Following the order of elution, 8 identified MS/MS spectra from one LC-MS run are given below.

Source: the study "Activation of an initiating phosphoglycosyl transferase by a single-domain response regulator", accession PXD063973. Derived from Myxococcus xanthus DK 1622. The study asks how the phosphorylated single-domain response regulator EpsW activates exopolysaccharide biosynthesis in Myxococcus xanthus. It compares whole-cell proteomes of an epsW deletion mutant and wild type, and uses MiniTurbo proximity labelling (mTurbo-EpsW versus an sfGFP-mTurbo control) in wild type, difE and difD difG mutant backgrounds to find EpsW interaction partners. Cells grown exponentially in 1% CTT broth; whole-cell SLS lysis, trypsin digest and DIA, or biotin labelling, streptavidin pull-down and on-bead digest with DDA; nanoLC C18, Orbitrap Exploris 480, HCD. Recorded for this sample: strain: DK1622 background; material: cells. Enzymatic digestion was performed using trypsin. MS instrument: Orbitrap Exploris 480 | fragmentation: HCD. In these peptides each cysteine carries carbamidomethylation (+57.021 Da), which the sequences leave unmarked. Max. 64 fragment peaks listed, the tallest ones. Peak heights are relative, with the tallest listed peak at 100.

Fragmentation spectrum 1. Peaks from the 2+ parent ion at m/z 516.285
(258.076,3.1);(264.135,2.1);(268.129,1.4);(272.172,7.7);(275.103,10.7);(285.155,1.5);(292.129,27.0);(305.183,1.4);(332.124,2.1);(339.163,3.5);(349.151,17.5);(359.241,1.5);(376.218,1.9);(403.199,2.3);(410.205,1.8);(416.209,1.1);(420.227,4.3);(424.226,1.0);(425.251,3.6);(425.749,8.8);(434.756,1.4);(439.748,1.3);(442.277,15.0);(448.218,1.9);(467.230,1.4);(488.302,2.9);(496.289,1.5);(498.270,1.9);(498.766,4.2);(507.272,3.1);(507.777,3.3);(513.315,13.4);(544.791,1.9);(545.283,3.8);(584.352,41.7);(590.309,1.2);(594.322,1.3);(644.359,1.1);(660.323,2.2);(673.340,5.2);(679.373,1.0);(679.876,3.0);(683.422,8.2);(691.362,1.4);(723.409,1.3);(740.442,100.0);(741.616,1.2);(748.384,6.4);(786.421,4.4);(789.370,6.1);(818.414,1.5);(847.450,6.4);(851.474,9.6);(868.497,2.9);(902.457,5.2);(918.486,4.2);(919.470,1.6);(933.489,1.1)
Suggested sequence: YQGVAAPVAR - very high, 99%
PTMs: none | Bond coverage: 7 of 9 | Precursor neutral mass: 1030.555 Da | Order not shown by the fragments: P7-V8, A9-R10
Explained peaks: 264.135 a2, 275.103 b2-NH3, 285.155 QGV internal, 292.129 b2, 332.124 b3-NH3, 349.151 b3, 420.227 a4, 425.251 y4-NH3, 434.756 y9²⁺, 442.277 y4, 448.218 b4, 496.289 y5-NH3, 507.777 precursor-NH3²⁺, 513.315 y5, 584.352 y6, 683.422 y7, 723.409 y8-NH3, 740.442 y8, 786.421 b8, 851.474 y9-NH3, 868.497 y9

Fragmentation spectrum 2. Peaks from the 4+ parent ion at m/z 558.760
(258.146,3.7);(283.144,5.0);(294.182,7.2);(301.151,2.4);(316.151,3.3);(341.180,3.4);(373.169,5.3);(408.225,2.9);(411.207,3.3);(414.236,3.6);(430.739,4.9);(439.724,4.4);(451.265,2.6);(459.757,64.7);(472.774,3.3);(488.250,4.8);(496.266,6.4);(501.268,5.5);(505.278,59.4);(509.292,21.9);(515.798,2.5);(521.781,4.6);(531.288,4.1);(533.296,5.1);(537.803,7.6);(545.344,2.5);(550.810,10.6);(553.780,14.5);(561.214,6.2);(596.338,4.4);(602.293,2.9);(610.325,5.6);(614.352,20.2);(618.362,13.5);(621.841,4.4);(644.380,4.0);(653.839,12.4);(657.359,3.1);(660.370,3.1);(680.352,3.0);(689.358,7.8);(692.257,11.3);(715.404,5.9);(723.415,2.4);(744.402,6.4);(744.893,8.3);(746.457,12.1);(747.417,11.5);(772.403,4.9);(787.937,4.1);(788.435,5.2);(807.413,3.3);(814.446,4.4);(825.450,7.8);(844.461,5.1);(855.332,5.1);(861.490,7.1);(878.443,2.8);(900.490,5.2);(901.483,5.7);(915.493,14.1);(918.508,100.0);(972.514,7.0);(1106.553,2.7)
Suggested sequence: DKSDDMYASIDLAM(ox)DKIER - very high, 99%
PTMs: oxidation on M14 | Bond coverage: 11 of 18 | Precursor neutral mass: 2231.011 Da | Order not shown by the fragments: D1-D5, K16-R19
Explained peaks: 439.724 y7²⁺, 496.266 y8²⁺, 521.781 y9-CH4SO²⁺, 545.344 y4, 553.780 y9²⁺, 561.214 b5, 610.325 y10²⁺, 621.841 y11-CH4SO²⁺, 653.839 y11²⁺, 657.359 y12-CH4SO²⁺, 660.370 y5, 680.352 y12-H2O²⁺, 689.358 y12²⁺, 692.257 b6, 807.413 y6, 814.446 y7-CH4SO, 878.443 y7, 1106.553 y9

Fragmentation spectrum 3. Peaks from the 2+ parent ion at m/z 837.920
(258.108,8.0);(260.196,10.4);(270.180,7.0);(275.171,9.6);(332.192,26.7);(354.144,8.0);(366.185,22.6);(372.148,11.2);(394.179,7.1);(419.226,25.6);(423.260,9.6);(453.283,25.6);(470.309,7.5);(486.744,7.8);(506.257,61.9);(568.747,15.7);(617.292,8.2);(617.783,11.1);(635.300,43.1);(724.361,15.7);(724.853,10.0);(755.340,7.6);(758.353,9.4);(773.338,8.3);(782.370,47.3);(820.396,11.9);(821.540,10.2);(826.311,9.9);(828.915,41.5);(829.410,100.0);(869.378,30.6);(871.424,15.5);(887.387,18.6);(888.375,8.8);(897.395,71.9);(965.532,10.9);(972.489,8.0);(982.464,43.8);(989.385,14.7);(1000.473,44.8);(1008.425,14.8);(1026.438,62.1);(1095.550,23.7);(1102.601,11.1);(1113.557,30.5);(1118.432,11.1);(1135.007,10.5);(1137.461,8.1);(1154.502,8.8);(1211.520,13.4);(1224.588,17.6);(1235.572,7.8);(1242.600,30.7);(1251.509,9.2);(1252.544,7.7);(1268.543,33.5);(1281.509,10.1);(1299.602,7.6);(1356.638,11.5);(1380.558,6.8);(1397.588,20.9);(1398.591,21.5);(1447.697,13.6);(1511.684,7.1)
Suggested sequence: QVTEDHSLLNDYLK - high, 90%
PTMs: none | Bond coverage: 5 of 13 | Precursor neutral mass: 1673.825 Da | Order not shown by the fragments: Q1-V2, T3-D5, S7-D11, L13-K14
Explained peaks: 260.196 y2, 423.260 y3, 617.783 b11-H2O²⁺, 635.300 y5-NH3, 724.361 y12²⁺, 828.915 precursor-H2O²⁺, 829.410 precursor-NH3²⁺, 965.532 y8, 1102.601 y9, 1235.572 b11-NH3, 1398.591 b12-NH3, 1447.697 y12, 1511.684 b13-NH3
Likely interfering peptide: EIETYHNLLEGGQEDFESSGAGK/3 at m/z 837.38, with 275.171 y3, 332.192 y4, 419.226 y5, 506.257 y6, 782.370 y8, 887.387 b7, 897.395 y9, 1000.473 b8, 1026.438 y10, 1113.557 b9, 1154.502 y11, 1211.520 y12, 1242.600 b10, 1268.543 y13, 1356.638 b12, 1397.588 y14

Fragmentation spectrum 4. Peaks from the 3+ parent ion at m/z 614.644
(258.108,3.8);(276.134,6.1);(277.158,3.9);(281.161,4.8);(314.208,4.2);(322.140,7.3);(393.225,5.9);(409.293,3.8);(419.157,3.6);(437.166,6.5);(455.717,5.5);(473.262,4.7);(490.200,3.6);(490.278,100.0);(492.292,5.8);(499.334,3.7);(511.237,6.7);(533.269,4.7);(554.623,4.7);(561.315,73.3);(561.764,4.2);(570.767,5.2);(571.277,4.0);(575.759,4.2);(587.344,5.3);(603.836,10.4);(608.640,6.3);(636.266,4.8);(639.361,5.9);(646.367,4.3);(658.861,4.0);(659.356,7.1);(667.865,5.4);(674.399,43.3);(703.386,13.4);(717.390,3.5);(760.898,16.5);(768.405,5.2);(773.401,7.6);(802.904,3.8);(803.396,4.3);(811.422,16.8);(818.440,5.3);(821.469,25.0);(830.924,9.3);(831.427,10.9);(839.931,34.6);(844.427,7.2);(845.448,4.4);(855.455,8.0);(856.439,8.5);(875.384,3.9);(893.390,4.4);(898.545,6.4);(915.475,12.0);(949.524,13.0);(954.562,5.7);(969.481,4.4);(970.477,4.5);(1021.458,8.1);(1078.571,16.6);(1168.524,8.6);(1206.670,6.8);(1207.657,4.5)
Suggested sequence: YGTDAQKEQFLAPFAR - very high, 99%
PTMs: none | Bond coverage: 13 of 15 | Precursor neutral mass: 1840.910 Da | Order not shown by the fragments: F14-R16
Explained peaks: 258.108 EQ internal, 276.134 QF internal, 281.161 y5²⁺, 322.140 b3, 393.225 y3, 419.157 b4-H2O, 437.166 b4, 490.278 y4, 511.237 b9²⁺, 533.269 KEQF internal, 561.315 y5, 575.759 b10-H2O²⁺, 603.836 y10²⁺, 608.640 precursor-H2O³⁺, 636.266 b6, 658.861 y11-H2O²⁺, 659.356 y11-NH3²⁺, 667.865 y11²⁺, 674.399 y6, 703.386 y12²⁺, 760.898 y13²⁺, 802.904 y14-NH3²⁺, 811.422 y14²⁺, 821.469 y7, 830.924 y15-H2O²⁺, 831.427 y15-NH3²⁺, 839.931 y15²⁺, 875.384 b8-H2O, 949.524 y8, 1021.458 b9, 1078.571 y9, 1168.524 b10, 1206.670 y10

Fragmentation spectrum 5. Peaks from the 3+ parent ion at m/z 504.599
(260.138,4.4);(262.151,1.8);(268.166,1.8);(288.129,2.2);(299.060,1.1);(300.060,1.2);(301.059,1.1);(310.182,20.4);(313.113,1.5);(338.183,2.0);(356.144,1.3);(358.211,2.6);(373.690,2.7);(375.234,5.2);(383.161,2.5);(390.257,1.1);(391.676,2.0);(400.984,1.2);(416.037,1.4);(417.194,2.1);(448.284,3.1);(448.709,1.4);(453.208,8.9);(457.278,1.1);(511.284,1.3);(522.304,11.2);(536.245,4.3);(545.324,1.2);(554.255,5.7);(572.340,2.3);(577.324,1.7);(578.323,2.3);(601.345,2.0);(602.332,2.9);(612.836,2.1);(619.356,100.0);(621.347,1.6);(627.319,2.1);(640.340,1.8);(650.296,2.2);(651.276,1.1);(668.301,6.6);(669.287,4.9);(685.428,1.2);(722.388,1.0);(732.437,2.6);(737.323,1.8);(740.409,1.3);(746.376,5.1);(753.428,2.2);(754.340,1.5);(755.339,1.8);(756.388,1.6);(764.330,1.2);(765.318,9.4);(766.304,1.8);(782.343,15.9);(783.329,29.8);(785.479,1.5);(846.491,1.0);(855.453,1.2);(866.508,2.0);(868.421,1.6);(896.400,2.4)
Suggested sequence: TWTDAALLDHLQK - high, 90%
PTMs: none | Bond coverage: 4 of 12 | Precursor neutral mass: 1510.775 Da | Order not shown by the fragments: T1-W2, T3-A6, D9-K13
Explained peaks: 260.138 a2, 288.129 b2, 612.836 y11²⁺, 640.340 y5, 753.428 y6, 866.508 y7
Likely interfering peptide: HSLDTNNIPFLSR/3 at m/z 505.26, with 262.151 y2, 338.183 b3, 375.234 y3, 453.208 b4, 522.304 y4, 554.255 b5, 619.356 y5, 668.301 b6, 732.437 y6, 782.343 b7

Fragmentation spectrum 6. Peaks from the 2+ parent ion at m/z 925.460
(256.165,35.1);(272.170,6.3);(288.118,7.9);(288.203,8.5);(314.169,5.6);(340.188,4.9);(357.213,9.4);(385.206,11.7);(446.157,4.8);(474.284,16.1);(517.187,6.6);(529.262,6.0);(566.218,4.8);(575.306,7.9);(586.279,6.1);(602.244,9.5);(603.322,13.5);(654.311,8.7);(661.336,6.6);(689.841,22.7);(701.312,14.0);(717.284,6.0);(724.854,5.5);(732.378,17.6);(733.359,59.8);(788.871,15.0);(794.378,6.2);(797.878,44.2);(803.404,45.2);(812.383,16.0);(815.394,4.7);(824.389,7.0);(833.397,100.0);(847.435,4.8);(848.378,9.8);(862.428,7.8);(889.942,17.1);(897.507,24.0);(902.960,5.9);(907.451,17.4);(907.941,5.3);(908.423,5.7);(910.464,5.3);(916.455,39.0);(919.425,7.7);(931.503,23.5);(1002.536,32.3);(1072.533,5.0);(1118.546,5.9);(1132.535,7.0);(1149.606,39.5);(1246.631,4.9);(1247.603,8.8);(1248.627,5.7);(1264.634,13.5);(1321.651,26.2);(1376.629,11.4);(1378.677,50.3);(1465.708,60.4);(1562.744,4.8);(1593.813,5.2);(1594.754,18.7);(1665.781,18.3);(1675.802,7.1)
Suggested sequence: ALAESGGDFAKAEEWLR - very high, 99%
PTMs: none | Bond coverage: 16 of 16 | Precursor neutral mass: 1848.905 Da | Order not shown by the fragments: none
Explained peaks: 256.165 b3, 288.118 AES internal, 288.203 y2, 314.169 LAE internal, 357.213 a4, 385.206 b4, 474.284 y3, 529.262 b6, 575.306 y9²⁺, 586.279 b7, 603.322 y4, 661.336 y11²⁺, 689.841 y12²⁺, 701.312 b8, 724.854 y13-NH3²⁺, 732.378 y5, 733.359 y13²⁺, 788.871 y14-H2O²⁺, 797.878 y14²⁺, 803.404 y6, 824.389 y15-H2O²⁺, 833.397 y15²⁺, 848.378 b9, 889.942 y16²⁺, 916.455 precursor-H2O²⁺, 919.425 b10, 931.503 y7, 1002.536 y8, 1118.546 b12, 1149.606 y9, 1246.631 y10-H2O, 1247.603 b13, 1264.634 y10, 1321.651 y11, 1376.629 b14, 1378.677 y12, 1465.708 y13, 1594.754 y14, 1665.781 y15, 1675.802 b16

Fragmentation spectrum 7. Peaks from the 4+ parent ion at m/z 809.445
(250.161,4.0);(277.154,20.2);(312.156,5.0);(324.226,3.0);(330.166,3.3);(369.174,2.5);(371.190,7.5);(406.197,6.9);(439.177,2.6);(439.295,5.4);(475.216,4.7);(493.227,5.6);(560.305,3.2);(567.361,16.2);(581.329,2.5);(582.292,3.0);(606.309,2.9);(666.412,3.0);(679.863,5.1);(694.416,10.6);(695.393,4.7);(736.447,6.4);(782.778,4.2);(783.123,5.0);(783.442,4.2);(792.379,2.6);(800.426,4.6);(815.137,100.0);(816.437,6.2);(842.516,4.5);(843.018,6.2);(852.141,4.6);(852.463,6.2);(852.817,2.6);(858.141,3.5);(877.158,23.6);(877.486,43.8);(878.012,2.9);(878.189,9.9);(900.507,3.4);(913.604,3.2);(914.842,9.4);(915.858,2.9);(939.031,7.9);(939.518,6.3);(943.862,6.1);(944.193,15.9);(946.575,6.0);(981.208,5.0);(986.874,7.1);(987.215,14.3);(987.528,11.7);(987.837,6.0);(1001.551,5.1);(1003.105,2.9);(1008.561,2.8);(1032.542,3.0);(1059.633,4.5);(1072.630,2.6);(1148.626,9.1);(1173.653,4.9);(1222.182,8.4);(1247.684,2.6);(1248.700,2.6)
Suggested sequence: YLESLGEPPEDLHALVPVNLRPLDVPVPR - high, 90%
PTMs: none | Bond coverage: 12 of 28 | Precursor neutral mass: 3233.751 Da | Order not shown by the fragments: Y1-L2, P9-D11, H13-A14, L15-V16, P17-D24, V25-R29
Explained peaks: 277.154 b2, 312.156 DVP internal, 330.166 LES internal, 406.197 b3, 475.216 b4-H2O, 493.227 b4, 567.361 y5, 606.309 b5, 736.447 y13²⁺, 782.778 y21³⁺, 792.379 b7, 815.137 y22³⁺, 842.516 y15²⁺, 843.018 y15²⁺ isotope, 858.141 y23³⁺, 877.158 y24³⁺, 877.486 y24³⁺ isotope, 914.842 y25³⁺, 943.862 y26³⁺, 944.193 y26³⁺ isotope, 946.575 y17²⁺, 986.874 y27³⁺, 987.215 y27³⁺ isotope, 1003.105 y18²⁺, 1173.653 y21²⁺, 1222.182 y22²⁺

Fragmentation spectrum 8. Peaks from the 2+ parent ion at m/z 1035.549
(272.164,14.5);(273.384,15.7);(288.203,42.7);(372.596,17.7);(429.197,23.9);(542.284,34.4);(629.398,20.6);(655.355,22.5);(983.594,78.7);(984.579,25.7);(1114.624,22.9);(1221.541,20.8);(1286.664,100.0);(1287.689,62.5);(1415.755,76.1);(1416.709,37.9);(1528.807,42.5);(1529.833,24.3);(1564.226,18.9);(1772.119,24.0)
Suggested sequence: EALDLLEGDMPSAVLLDLR - high, 90%
PTMs: none | Bond coverage: 8 of 18 | Precursor neutral mass: 2069.083 Da | Order not shown by the fragments: E1-D4, G8-D9, P11-V14, L15-D17, L18-R19
Explained peaks: 288.203 y2, 429.197 b4, 542.284 b5, 629.398 y5, 655.355 b6, 983.594 y9, 1114.624 y10, 1286.664 y12, 1528.807 y14